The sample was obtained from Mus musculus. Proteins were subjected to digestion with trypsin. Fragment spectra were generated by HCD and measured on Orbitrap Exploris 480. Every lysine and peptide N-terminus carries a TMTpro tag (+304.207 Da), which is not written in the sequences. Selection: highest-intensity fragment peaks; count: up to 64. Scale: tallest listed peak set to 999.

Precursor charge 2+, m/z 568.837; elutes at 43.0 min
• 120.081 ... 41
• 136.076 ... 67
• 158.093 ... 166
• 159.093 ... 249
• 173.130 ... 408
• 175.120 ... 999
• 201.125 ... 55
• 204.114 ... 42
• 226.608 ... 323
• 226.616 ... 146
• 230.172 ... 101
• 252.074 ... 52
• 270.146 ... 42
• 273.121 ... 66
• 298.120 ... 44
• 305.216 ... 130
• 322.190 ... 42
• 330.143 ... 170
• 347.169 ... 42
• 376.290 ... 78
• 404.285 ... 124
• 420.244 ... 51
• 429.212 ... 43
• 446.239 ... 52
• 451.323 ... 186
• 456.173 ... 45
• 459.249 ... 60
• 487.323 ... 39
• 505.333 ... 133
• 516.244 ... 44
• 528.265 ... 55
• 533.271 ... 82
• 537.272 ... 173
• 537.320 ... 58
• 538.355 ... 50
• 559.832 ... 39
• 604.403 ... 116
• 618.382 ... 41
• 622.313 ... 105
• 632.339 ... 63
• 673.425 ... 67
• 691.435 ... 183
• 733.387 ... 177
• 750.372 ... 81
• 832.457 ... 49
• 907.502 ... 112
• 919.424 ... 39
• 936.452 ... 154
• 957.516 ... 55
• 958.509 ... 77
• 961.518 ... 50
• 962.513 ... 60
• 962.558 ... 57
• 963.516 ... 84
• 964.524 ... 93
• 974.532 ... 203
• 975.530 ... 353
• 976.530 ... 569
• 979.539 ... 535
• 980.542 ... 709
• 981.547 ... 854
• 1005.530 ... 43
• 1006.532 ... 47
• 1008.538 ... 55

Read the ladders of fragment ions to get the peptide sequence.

Charge 2+ and m/z 568.837 put the neutral mass of the precursor at 1135.659 Da.

Reading from the C-terminal end, the y series starts at water plus a proton (19.018):
y1 175.120: +156.102 = R
y3 347.169: +172.049 = a gap that fits D + G (order open)
y4 446.239: +99.070 = V
y5 533.271: +87.032 = S
y6 632.339: +99.068 = V
y7 733.387: +101.048 = T
From the final y ion to the whole peptide (MH+): 403.28 = V with the terminal +304.21

From the N-terminus, the b series, with one proton (1.007) as its origin:
b1 404.285: +403.278 = V with the terminal +304.21
b2 505.333: +101.048 = T
b3 604.403: +99.070 = V
b4 691.435: +87.032 = S
b 962.558: +271.123 = a gap that fits D + R (order open)
Spacing between the final b ion and MH+ minus water: 156.10 = R

What the steps support is VTVSV[172.049]R; they leave the rest open.

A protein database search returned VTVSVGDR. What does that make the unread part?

172.049: GD, 172.048 by calculation
Whole peptide: calculated 1135.652 Da, measured 1135.659.

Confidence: near certain, 99%
Fragment matches: 158.093 (y1-NH3); 175.120 (y1); 273.121 (y2-NH3); 305.216 (intact tag); 330.143 (y3-NH3); 347.169 (y3); 376.290 (a1); 404.285 (b1); 429.212 (y4-NH3); 446.239 (y4); 487.323 (b2-H2O); 505.333 (b2); 516.244 (y5-NH3); 533.271 (y5); 559.832 (p-H2O^2); 604.403 (b3); 632.339 (y6); 673.425 (b4-H2O); 691.435 (b4); 733.387 (y7); 962.558 (b7)